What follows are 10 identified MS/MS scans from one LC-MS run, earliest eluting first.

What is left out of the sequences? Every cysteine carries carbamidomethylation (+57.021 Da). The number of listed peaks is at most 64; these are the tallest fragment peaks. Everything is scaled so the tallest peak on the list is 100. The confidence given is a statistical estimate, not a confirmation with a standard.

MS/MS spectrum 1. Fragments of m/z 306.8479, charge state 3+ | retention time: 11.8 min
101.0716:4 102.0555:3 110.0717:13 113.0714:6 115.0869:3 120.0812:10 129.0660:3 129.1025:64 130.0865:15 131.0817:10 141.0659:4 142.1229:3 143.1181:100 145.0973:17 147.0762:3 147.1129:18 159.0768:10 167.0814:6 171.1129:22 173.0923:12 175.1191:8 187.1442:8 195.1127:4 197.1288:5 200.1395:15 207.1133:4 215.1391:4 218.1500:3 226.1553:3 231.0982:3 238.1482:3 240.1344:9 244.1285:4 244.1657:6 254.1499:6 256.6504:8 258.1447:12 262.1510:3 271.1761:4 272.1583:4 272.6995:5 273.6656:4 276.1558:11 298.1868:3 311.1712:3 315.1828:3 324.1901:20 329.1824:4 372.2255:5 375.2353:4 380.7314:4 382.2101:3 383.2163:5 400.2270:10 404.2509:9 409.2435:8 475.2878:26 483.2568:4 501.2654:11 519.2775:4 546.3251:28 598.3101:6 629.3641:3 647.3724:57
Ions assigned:
  147.1129 y1
  276.1558 y2
  404.2509 y3
  475.2878 y4
  238.1482 y4++
  546.3251 y5
  273.6656 y5++
  647.3724 y6
  324.1901 y6++
  380.7314 y7++
  409.2435 y8++
  159.0768 b2
  272.1583 b3
  129.1025 y1-H2O
  130.0865 y1-NH3
  258.1447 y2-H2O
  629.3641 y6-H2O
  315.1828 y6-H2O++
  141.0659 b2-H2O
  254.1499 b3-H2O
  131.0817 a2
  244.1657 a3
  244.1285 int. TAA
  271.1761 int. AAK
  311.1712 int. AKE-H2O
  329.1824 int. AKE
  372.2255 int. TAAK
  102.0555 E immonium
Candidate: TGITAAKEK 0.99

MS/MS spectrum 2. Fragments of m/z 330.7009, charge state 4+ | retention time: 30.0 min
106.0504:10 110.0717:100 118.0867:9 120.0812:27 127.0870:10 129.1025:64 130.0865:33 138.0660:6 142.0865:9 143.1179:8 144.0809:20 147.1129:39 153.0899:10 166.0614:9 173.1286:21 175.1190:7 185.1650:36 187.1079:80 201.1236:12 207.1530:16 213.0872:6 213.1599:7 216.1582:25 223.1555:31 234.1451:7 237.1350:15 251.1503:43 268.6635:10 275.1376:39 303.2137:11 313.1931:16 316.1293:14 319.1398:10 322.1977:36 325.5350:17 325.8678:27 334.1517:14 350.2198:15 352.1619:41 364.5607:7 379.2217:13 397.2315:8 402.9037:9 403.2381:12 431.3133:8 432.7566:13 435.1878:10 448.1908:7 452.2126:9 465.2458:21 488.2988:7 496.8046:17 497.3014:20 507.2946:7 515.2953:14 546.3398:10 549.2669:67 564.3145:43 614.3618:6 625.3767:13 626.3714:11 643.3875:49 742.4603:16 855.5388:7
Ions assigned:
  147.1129 y1
  431.3133 y3
  216.1582 y3++
  546.3398 y4
  643.3875 y5
  322.1977 y5++
  742.4603 y6
  855.5388 y7
  496.8046 y8++
  364.5607 y9+++
  402.9037 y10+++
  465.2458 b4
  129.1025 y1-H2O
  130.0865 y1-NH3
  625.3767 y5-H2O
  313.1931 y5-H2O++
  201.1236 a2
  350.2198 int. VHL
  352.1619 int. DVH
  110.0717 H immonium
  403.2381 y10+++ isotope
  497.3014 y8++ isotope
Candidate: IDVHLVPDRKK 0.99

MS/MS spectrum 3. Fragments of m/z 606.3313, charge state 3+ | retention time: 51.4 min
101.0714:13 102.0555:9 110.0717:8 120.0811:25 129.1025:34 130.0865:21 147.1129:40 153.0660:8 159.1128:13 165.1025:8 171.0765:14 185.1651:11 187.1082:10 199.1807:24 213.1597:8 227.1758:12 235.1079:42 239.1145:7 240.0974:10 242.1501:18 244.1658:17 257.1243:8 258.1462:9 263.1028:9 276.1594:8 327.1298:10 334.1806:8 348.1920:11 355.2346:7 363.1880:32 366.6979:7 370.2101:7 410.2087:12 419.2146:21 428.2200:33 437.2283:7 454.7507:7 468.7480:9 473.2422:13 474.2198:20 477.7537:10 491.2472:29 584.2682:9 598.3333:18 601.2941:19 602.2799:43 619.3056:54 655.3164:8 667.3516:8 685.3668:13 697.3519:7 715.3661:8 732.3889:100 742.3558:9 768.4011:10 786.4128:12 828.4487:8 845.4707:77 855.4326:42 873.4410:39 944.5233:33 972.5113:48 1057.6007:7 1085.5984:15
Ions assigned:
  147.1129 y1
  276.1594 y2
  363.1880 y3
  491.2472 y4
  619.3056 y5
  732.3889 y6
  366.6979 y6++
  845.4707 y7
  598.3333 b5
  685.3668 b6
  786.4128 b7
  873.4410 b8
  437.2283 b8++
  972.5113 b9
  1085.5984 b10
  129.1025 y1-H2O
  130.0865 y1-NH3
  258.1462 y2-H2O
  473.2422 y4-H2O
  474.2198 y4-NH3
  601.2941 y5-H2O
  602.2799 y5-NH3
  715.3661 y6-NH3
  828.4487 y7-NH3
  667.3516 b6-H2O
  334.1806 b6-H2O++
  768.4011 b7-H2O
  855.4326 b8-H2O
  428.2200 b8-H2O++
  477.7537 b9-H2O++
  944.5233 a9
  1057.6007 a10
  159.1128 int. SV-CO
  185.1651 int. VL-CO
  187.1082 int. SV
  199.1807 int. LL-CO
  213.1597 int. VL
  227.1758 int. LL
  242.1501 int. LQ
  257.1243 int. QQ
  355.2346 int. LLQ
  370.2101 int. LQQ
  101.0714 Q immonium
  102.0555 E immonium
Candidate: IARQESTSVLLQQSEK 0.99

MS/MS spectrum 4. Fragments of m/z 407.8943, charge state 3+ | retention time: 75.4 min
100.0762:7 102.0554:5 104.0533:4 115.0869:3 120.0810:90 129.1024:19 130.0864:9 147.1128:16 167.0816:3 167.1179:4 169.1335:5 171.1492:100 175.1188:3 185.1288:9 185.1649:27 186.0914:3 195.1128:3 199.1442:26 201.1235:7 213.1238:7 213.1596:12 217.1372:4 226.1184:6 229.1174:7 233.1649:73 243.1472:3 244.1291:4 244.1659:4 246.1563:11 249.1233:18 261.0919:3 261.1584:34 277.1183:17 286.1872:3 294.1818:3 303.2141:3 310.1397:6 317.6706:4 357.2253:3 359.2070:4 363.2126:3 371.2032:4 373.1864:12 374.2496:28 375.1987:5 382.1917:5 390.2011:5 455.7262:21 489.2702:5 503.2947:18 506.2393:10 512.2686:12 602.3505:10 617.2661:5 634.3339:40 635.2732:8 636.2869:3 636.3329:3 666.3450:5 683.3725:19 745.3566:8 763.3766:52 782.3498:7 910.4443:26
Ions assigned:
  147.1128 y1
  303.2141 y2
  374.2496 y3
  503.2947 y4
  634.3339 y5
  317.6706 y5++
  763.3766 y6
  382.1917 y6++
  910.4443 y7
  455.7262 y7++
  512.2686 y8++
  199.1442 b2
  129.1024 y1-H2O
  130.0864 y1-NH3
  286.1872 y2-NH3
  357.2253 y3-NH3
  243.1472 y4-H2O++
  373.1864 y6-H2O++
  171.1492 a2
  185.1649 int. VL-CO
  213.1596 int. VL
  233.1649 int. LF-CO
  249.1233 int. FE-CO
  261.0919 int. EM
  261.1584 int. LF
  277.1183 int. FE
  390.2011 int. LFE
  489.2702 int. VLFE
  102.0554 E immonium
  104.0533 M immonium
  120.0810 F immonium
Candidate: VVLFEMEARK 0.99

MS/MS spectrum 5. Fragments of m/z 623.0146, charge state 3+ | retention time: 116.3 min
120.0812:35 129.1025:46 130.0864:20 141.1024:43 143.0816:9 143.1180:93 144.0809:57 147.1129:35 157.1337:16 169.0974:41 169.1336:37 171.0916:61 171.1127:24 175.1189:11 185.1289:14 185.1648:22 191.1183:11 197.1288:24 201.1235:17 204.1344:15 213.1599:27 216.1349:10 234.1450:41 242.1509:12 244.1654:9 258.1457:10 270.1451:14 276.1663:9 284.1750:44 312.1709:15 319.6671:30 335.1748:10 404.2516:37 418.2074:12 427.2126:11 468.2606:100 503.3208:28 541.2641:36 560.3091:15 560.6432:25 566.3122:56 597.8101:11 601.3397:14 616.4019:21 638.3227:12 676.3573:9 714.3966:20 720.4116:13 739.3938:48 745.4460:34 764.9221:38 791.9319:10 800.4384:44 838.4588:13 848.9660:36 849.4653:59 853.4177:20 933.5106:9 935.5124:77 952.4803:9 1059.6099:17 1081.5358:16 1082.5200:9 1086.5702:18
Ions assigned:
  147.1129 y1
  234.1450 y2
  404.2516 y4
  503.3208 y5
  616.4019 y6
  745.4460 y7
  1059.6099 y11
  714.3966 y14++
  764.9221 y15++
  800.4384 y16++
  848.9660 y17++
  566.3122 y17+++
  171.1127 b2
  952.4803 b10
  129.1025 y1-H2O
  130.0864 y1-NH3
  216.1349 y2-H2O
  791.9319 y16-NH3++
  143.1180 a2
  258.1457 int. SAV
  270.1451 int. PAT
  638.3227 int. PATPRD
  849.4653 y17++ isotope
Candidate: GIPATPRDGSAVEIVGLSK 0.99

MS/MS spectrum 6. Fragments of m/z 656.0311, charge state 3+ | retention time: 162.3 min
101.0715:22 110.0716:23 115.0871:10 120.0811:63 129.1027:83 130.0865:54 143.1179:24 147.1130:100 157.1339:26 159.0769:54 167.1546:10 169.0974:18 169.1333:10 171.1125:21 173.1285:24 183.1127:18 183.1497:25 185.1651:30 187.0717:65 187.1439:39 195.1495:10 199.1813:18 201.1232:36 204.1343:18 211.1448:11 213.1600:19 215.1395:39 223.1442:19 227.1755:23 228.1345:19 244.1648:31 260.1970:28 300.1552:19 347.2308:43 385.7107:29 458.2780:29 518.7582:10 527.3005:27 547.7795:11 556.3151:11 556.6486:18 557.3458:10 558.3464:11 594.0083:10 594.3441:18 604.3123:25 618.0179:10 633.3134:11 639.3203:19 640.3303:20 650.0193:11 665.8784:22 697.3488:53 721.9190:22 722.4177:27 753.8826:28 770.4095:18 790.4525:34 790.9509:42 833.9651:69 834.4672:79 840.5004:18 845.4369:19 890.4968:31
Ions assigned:
  147.1130 y1
  260.1970 y2
  347.2308 y3
  721.9190 y12++
  790.4525 y13++
  833.9651 y14++
  556.3151 y14+++
  890.4968 y15++
  594.0083 y15+++
  187.0717 b2
  300.1552 b3
  518.7582 b9++
  633.3134 b11++
  697.3488 b12++
  753.8826 b13++
  129.1027 y1-H2O
  130.0865 y1-NH3
  845.4369 b15-NH3++
  159.0769 a2
  650.0193 p-H2O+++
  101.0715 Q immonium
  110.0716 H immonium
  556.6486 y14+++ isotope
  594.3441 y15+++ isotope
  722.4177 y12++ isotope
  790.9509 y13++ isotope
  834.4672 y14++ isotope
Candidate: DALSHLRNETQQIISLK 0.99

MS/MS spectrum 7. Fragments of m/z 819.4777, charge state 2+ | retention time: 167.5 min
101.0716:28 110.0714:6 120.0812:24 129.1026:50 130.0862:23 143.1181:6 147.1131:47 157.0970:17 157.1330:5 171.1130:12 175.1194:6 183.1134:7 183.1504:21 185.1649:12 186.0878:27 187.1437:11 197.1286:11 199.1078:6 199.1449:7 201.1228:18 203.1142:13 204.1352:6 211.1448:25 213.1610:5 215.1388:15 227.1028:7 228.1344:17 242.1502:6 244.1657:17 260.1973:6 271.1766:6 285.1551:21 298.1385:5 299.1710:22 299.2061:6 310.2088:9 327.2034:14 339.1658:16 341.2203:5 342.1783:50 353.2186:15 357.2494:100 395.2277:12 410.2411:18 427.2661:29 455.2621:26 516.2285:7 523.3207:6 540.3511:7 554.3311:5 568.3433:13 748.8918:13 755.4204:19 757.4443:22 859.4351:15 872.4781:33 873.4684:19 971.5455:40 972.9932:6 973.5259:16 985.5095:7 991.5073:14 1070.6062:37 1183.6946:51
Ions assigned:
  147.1131 y1
  260.1973 y2
  357.2494 y3
  757.4443 y7
  872.4781 y8
  971.5455 y9
  1070.6062 y10
  1183.6946 y11
  157.0970 b2
  285.1551 b3
  342.1783 b4
  455.2621 b5
  568.3433 b6
  130.0862 y1-NH3
  129.1026 a2
  427.2661 a5
  540.3511 a6
  143.1181 int. GI-CO
  171.1130 int. GI
  183.1504 int. IP-CO
  185.1649 int. IV-CO
  186.0878 int. QG
  199.1449 int. VV
  211.1448 int. IP
  213.1610 int. IV
  228.1344 int. VQ
  299.1710 int. QGI
  101.0716 Q immonium
Candidate: GVQGIIVVN[Deamidated]TEGIPIK 0.99

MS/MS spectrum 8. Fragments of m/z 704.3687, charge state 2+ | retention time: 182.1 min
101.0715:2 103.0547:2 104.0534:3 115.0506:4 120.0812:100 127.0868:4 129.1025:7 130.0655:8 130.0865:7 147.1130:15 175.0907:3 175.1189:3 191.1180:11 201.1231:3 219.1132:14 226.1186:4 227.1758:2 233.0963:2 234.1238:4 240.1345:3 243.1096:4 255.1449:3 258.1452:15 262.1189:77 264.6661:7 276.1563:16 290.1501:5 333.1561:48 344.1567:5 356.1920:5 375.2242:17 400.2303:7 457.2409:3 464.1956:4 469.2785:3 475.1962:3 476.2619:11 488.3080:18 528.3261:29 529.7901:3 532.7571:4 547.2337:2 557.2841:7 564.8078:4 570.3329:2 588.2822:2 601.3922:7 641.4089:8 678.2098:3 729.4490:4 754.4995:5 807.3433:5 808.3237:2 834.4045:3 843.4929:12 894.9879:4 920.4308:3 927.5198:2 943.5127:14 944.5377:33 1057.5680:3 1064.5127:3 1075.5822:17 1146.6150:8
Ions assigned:
  147.1130 y1
  276.1563 y2
  375.2242 y3
  488.3080 y4
  601.3922 y5
  729.4490 y6
  843.4929 y7
  944.5377 y8
  1075.5822 y9
  1146.6150 y10
  115.0506 b1
  262.1189 b2
  333.1561 b3
  464.1956 b4
  807.3433 b7
  920.4308 b8
  129.1025 y1-H2O
  130.0865 y1-NH3
  258.1452 y2-H2O
  927.5198 y8-NH3
  1057.5680 y9-H2O
  564.8078 y10-H2O++
  547.2337 b5-H2O
  234.1238 a2
  191.1180 int. FA-CO
  219.1132 int. FA
  227.1758 int. IL
  233.0963 int. MT
  243.1096 int. NQ
  344.1567 int. TNQ
  356.1920 int. NQI
  457.2409 int. TNQI
  469.2785 int. NQIL
  475.1962 int. MTNQ
  101.0715 Q immonium
  104.0534 M immonium
  120.0812 F immonium
Candidate: [Carbamyl]-AFAMTNQILVEK 0.99

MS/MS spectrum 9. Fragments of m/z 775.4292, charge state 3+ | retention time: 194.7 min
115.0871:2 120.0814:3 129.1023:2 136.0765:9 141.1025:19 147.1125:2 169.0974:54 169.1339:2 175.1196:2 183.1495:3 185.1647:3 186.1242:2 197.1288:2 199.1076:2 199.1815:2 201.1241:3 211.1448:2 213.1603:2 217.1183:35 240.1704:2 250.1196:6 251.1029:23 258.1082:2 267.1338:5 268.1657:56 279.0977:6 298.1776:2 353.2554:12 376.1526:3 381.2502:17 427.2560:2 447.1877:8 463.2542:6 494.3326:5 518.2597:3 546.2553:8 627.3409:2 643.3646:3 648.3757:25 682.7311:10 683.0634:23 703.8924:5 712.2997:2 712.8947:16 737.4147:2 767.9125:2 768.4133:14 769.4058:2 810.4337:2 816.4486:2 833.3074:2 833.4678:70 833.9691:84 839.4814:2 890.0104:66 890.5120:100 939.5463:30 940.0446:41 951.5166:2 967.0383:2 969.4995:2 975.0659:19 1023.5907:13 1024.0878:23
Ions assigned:
  175.1196 y1
  643.3646 y5
  648.3757 y11++
  712.8947 y12++
  833.4678 y14++
  890.0104 y15++
  939.5463 y16++
  975.0659 y17++
  1023.5907 y18++
  682.7311 y18+++
  279.0977 b2
  376.1526 b3
  447.1877 b4
  546.2553 b5
  427.2560 y3-H2O
  703.8924 y12-H2O++
  768.4133 y13-NH3++
  251.1029 a2
  518.2597 a5
  268.1657 int. PAV
  381.2502 int. PAVI
  494.3326 int. PAVII
  136.0765 Y immonium
  683.0634 y18+++ isotope
  833.9691 y14++ isotope
  890.5120 y15++ isotope
  940.0446 y16++ isotope
  1024.0878 y18++ isotope
Candidate: N[Deamidated]YPAVIIQEPLVLTEPTRNR 0.90

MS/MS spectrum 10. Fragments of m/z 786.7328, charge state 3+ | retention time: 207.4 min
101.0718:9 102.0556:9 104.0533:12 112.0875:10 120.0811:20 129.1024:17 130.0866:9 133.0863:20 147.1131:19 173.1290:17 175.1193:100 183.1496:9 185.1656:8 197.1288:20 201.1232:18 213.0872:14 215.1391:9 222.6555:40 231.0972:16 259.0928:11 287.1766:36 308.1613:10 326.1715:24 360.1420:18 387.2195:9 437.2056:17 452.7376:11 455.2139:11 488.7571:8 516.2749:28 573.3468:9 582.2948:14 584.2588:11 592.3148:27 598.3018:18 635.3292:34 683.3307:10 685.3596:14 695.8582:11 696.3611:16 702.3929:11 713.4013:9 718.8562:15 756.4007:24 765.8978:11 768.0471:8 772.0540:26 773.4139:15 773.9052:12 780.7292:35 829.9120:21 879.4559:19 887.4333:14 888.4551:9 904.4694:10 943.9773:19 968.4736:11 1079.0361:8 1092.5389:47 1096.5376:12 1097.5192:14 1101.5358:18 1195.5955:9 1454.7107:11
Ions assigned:
  175.1193 y1
  222.6555 y3++
  573.3468 y4
  287.1766 y4++
  702.3929 y5
  387.2195 y6++
  904.4694 y7
  452.7376 y7++
  582.2948 y10++
  695.8582 y12++
  773.9052 y13++
  326.1715 b3
  455.2139 b4
  584.2588 b5
  683.3307 b6
  968.4736 b8
  1096.5376 b9
  1195.5955 b10
  598.3018 b10++
  1454.7107 b13
  1092.5389 b19++
  685.3596 y5-NH3
  756.4007 y6-NH3
  887.4333 y7-NH3
  829.9120 y14-NH3++
  879.4559 y15-NH3++
  943.9773 y16-NH3++
  308.1613 b3-H2O
  437.2056 b4-H2O
  718.8562 b13-H2O++
  197.1288 a2
  780.7292 p-H2O+++
  213.0872 int. TE-H2O
  215.1391 int. IT
  231.0972 int. TE
  259.0928 int. EE
  360.1420 int. TEE
  101.0718 Q immonium
  102.0556 E immonium
  104.0533 M immonium
  112.0875 R-NH3 immonium
  696.3611 y12++ isotope
Candidate: [Gln->pyro-Glu]-QITEEVERQVSTAMAEEIRR 0.99

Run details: Species: Homo sapiens. Experimental condition: method: Q Exactive, LC-MS/MS. The protease used was trypsin. Peptides were fragmented with HCD.